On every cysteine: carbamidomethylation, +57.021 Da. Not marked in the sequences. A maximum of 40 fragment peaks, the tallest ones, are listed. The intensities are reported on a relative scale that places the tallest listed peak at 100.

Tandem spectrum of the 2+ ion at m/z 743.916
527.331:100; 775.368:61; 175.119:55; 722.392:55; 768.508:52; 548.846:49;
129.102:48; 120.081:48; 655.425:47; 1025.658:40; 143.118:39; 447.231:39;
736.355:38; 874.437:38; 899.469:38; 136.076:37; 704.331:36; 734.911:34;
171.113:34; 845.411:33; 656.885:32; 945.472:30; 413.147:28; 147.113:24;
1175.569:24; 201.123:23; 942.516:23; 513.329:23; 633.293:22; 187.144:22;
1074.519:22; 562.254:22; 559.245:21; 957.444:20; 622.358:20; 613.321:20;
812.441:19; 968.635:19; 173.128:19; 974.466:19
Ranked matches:
* SSTDAGSLLKPALAR (prob. 0.99)
Modifications: none
Elemental formula: C63H111N19O22
Calculated monoisotopic mass: 1485.8151 Da
Cleavages seen: 8 of 14
Neutral mass: 1485.817 Da
Residues whose order the peaks leave open: T3-D4, S7-L8, P11-A14
Explained peaks:
527.331:100 y5; 775.368:61 ?; 175.119:55 y1; 722.392:55 ?; 768.508:52 y7; 548.846:49 y11^2;
129.102:48 ?; 120.081:48 ?; 655.425:47 y6; 1025.658:40 y10; 143.118:39 ?; 447.231:39 ?;
736.355:38 ?; 874.437:38 ?; 899.469:38 ?; 136.076:37 ?; 704.331:36 ?; 734.911:34 parent-H2O^2;
171.113:34 ?; 845.411:33 ?; 656.885:32 y13^2; 945.472:30 ?; 413.147:28 ?; 147.113:24 ?;
1175.569:24 ?; 201.123:23 ?; 942.516:23 ?; 513.329:23 y10^2; 633.293:22 ?; 187.144:22 ?;
1074.519:22 ?; 562.254:22 ?; 559.245:21 ?; 957.444:20 ?; 622.358:20 ?; 613.321:20 ?;
812.441:19 ?; 968.635:19 y9; 173.128:19 ?; 974.466:19 ?
Likely co-fragmented peptide: TPLTEAVAAADSQGR [z=2] - y4 447.231, b6 613.321, y6 633.293, y7 704.331, y8 775.368, y9 874.437, y10 945.472, y11 1074.519, y12 1175.569

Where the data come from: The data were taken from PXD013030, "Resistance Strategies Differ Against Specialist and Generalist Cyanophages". Experimental condition: organism: Synechococcus; treatment: cyanophage infection. Digestion protease: trypsin. Setup: Q Exactive, HCD.